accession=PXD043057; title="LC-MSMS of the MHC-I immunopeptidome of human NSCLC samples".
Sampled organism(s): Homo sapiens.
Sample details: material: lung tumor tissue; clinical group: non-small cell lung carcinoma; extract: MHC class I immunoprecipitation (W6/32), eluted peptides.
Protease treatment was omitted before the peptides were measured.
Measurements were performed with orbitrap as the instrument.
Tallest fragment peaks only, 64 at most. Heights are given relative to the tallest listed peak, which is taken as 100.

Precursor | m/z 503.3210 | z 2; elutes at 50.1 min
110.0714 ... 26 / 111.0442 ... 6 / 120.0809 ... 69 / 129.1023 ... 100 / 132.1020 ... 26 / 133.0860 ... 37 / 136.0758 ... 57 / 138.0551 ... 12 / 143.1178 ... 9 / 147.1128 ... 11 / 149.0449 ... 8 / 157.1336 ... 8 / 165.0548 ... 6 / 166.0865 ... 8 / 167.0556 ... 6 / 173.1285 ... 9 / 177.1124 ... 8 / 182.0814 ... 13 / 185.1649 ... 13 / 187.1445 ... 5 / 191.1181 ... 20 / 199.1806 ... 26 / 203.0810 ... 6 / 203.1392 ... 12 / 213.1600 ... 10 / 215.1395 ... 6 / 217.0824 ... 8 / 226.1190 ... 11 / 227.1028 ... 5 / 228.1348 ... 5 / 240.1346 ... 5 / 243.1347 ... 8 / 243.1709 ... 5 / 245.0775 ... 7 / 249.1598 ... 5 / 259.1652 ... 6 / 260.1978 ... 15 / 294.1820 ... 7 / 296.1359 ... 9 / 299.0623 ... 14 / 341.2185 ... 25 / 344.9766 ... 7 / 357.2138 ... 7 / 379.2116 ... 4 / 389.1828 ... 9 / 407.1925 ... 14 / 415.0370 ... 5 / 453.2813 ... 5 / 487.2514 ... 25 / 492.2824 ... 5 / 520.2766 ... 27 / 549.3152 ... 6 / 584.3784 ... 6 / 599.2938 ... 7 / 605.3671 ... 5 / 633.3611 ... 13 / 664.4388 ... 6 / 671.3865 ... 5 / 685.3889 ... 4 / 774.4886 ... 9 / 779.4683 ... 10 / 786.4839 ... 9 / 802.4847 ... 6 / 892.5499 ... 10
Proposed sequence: IIDKYIKL (confidence 0.85); or LKDYLLKL (confidence 0.10)
The evidence is split between these peptides.
Modified residues: none | Formula: C49H84N10O12 | Monoisotopic mass: 1004.6270 Da | Matched intensity: 20% | Bond coverage: 6 of 7 | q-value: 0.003 | Protein: All-trans-retinol 13,14-reductase (RETSAT, Q6NUM9) | Location: 190-197 | Precursor neutral mass: 1004.627 Da | Order not shown by the fragments: K4-Y5
Annotated peaks under the best match:
y1+	132.10
Imm-Y	136.08
a2+	199.18
y2-NH3+	243.17
y2+	260.20
a5+	605.37
b5+	633.36
y5+	664.44
y6+	779.47
y7+	892.55